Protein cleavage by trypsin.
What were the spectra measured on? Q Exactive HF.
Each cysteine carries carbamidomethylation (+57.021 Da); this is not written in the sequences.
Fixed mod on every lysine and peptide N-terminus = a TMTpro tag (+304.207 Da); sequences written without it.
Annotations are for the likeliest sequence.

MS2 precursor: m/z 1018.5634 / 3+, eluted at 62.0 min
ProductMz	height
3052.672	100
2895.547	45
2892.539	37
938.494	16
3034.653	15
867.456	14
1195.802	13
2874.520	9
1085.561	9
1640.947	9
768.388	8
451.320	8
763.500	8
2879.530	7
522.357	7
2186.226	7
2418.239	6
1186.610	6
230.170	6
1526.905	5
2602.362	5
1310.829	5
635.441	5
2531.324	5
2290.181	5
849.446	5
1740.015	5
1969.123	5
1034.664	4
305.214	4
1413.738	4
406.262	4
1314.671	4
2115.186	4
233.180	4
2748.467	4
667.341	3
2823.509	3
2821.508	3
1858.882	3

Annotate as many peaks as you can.
y1 +K: 451.320
y2 +A: 522.357
y3 +L: 635.441
y5 +GA: 763.500
y6 +K: 1195.802
y7 +D: 1310.829
y9 +SE: 1526.905
y10 +N: 1640.947
y11 +V: 1740.015
y13 +TQ: 1969.123
b1 +T: 406.262
b3 +CT: 667.341
b4 +T: 768.388
b5 +V: 867.456
b6 +A: 938.494
b7 +F: 1085.561
b8 +T: 1186.610
b9 +Q: 1314.671
b10 +V: 1413.738
b14: 1858.882
b5-H2O: 849.446
cleaved tag: 305.214

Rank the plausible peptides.
TCTTVAFTQVNSEDKGALAK (0.99)